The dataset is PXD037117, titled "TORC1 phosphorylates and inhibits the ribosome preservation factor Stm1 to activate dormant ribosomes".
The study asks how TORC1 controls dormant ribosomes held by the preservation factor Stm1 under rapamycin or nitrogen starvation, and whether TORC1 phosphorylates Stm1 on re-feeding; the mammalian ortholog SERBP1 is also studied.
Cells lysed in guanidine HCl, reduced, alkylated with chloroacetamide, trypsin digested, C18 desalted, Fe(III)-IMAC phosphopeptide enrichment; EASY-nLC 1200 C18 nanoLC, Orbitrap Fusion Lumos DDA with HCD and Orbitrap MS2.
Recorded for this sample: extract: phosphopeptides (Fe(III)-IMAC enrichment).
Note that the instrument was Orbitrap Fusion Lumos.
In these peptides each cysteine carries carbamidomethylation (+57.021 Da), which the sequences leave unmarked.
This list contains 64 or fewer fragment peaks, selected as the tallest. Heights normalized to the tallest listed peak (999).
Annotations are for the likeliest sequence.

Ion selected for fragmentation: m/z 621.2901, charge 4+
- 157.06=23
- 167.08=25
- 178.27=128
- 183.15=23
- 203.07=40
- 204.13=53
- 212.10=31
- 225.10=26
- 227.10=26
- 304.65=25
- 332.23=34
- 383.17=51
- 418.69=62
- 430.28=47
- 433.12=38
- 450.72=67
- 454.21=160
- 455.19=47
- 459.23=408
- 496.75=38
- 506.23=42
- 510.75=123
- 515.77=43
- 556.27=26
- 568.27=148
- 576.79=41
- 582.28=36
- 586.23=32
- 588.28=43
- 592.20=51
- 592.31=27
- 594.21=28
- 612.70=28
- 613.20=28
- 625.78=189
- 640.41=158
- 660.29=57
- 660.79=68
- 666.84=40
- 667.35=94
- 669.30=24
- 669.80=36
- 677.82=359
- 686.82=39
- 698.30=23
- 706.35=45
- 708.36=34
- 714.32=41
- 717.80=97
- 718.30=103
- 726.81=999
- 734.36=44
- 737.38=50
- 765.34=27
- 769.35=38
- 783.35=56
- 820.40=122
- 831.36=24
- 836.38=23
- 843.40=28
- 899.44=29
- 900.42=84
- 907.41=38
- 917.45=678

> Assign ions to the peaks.
204.13: y2 +GK
332.23: y3 +K
592.31: y5 +EM
706.35: y6 +N
820.40: y7 +N
917.45: y8 +P
459.23: y8^2+
515.77: y9^2+ +I
765.34: b6
383.17: b6^2+
836.38: b7 +A
418.69: b7^2+
907.41: b8 +A
454.21: b8^2+
510.75: b9^2+ +I
568.27: b10^2+ +D
625.78: b11^2+ +D
726.81: b13^2+ +SD
783.35: b14^2+ +I
899.44: y8-18
900.42: y8-17
450.72: y8-17^2+
576.79: b11-98^2+
660.29: b12-18^2+
677.82: b13-98^2+
717.80: b13-18^2+
734.36: b14-98^2+
203.07: internal DS
212.10: internal PN
433.12: internal DDSD
455.19: internal PNNE
586.23: internal PNNEM
714.32: internal PNNEMK
660.79: b12-18^2+ isotope
718.30: b13-18^2+ isotope

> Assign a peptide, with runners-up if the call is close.
RRS(ph)GVEAAIDDSDIPNNEMKGK
Probability correct: 0.99

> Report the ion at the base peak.
m/z: 726.81 | Ion: b13^2+ | Description: the first 13 residues (RRSGVEAAIDDSD), charge 2+

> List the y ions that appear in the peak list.
y2, y3, y5, y6, y7, y8 and y9.

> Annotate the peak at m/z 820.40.
The peak at m/z 820.40 comes from y7, that is, the last 7 residues (NNEMKGK), charge 1+.